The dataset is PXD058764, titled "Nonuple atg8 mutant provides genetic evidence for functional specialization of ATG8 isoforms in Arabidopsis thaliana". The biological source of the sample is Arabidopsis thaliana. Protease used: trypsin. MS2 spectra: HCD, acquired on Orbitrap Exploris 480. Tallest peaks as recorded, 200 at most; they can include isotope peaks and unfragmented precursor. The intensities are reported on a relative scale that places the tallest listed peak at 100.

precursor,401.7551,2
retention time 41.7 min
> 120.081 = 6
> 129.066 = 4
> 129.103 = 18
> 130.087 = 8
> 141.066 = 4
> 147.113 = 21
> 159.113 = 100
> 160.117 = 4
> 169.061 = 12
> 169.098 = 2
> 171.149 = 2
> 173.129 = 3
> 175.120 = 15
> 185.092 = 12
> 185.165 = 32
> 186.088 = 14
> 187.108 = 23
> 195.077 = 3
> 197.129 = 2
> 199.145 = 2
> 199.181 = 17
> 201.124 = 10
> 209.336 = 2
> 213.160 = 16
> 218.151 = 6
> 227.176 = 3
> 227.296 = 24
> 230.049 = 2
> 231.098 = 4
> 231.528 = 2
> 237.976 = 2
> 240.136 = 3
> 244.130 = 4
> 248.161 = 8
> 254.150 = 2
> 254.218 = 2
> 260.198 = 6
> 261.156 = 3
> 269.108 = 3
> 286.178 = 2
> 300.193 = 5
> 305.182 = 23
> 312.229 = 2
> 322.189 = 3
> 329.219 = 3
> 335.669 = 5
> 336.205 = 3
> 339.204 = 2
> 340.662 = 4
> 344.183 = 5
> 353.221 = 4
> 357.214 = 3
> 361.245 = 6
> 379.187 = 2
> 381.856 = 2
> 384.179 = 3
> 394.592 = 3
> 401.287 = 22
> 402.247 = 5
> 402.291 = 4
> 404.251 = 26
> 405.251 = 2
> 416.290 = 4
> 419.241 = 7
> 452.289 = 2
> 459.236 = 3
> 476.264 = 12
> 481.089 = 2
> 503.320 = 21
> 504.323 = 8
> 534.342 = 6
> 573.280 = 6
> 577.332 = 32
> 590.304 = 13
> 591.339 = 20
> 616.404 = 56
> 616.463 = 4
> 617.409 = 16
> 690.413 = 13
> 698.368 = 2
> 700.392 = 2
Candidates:
- SVLVVSAK (very high)
Modified residues: none | Elemental formula: C36H67N9O11 | Error: -0.4 ppm | Cleavages seen: 6 of 7 | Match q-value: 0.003 | Residues whose order the peaks leave open: S1-V2
Peak labels:
| m/z | ion |
|---|---|
| 129.103 | y1-H2O |
| 130.087 | y1-NH3 |
| 147.113 | y1 |
| 159.113 | a2 |
| 160.117 | a2 13C |
| 169.098 | b2-H2O |
| 171.149 | int. VV-CO |
| 185.165 | int. VL-CO |
| 187.108 | b2 |
| 199.145 | int. VV |
| 201.124 | y2-NH3 |
| 213.160 | int. VL |
| 218.151 | y2 |
| 286.178 | int. VVS |
| 300.193 | b3 |
| 305.182 | y3 |
| 312.229 | int. VLV |
| 357.214 | int. VVSA |
| 404.251 | y4 |
| 405.251 | y4 13C |
| 503.320 | y5 |
| 504.323 | y5 13C |
| 616.404 | y6 |
| 617.409 | y6 13C |